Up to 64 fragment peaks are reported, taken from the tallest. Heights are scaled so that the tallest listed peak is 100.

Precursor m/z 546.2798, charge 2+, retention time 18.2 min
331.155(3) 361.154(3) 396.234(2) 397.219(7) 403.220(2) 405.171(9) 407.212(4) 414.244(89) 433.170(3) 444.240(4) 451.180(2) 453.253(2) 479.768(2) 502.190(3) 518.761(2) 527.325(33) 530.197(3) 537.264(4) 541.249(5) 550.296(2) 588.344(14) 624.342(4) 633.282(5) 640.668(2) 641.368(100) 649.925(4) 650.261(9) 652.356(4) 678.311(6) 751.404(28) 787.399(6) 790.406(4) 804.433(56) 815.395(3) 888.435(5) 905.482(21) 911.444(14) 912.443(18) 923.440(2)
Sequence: DATYNLPAAR
Conf.: 99%
Modified residues: none
Molecular formula: C47H74N14O16
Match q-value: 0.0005
Source protein: Carbohydrate-binding protein (P43SY_008408, A0AAD5QAK1)
Order not shown by the fragments: D1-A2, P7-R10
Fragment annotation:
331.155(3)[?] 361.154(3)[?] 396.234(2)[y4-H2O+] 397.219(7)[y4-NH3+] 403.220(2)[?] 405.171(9)[?] 407.212(4)[?] 414.244(89)[y4+] 433.170(3)[b4-H2O+] 444.240(4)[y8-H2O++] 451.180(2)[b4+] 453.253(2)[?] 479.768(2)[?] 502.190(3)[?] 518.761(2)[?] 527.325(33)[y5+] 530.197(3)[?] 537.264(4)[p-H2O++] 541.249(5)[?] 550.296(2)[?] 588.344(14)[?] 624.342(4)[y6-NH3+] 633.282(5)[?] 640.668(2)[?] 641.368(100)[y6+] 649.925(4)[?] 650.261(9)[?] 652.356(4)[?] 678.311(6)[b6+] 751.404(28)[?] 787.399(6)[y7-NH3+] 790.406(4)[?] 804.433(56)[y7+] 815.395(3)[?] 888.435(5)[?] 905.482(21)[y8+] 911.444(14)[?] 912.443(18)[?] 923.440(2)[?]

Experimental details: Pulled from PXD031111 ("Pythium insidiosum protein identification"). Sample organism: Pythium sp. PV So7. Sample details: strain: Pi-S; material: cell-free culture filtrate; medium: Sabouraud dextrose broth; time: 7 days; treatment: 37 °C (body temperature). Digestion protease: trypsin. The peptides were measured on Bruker Daltonics micrOTOF series.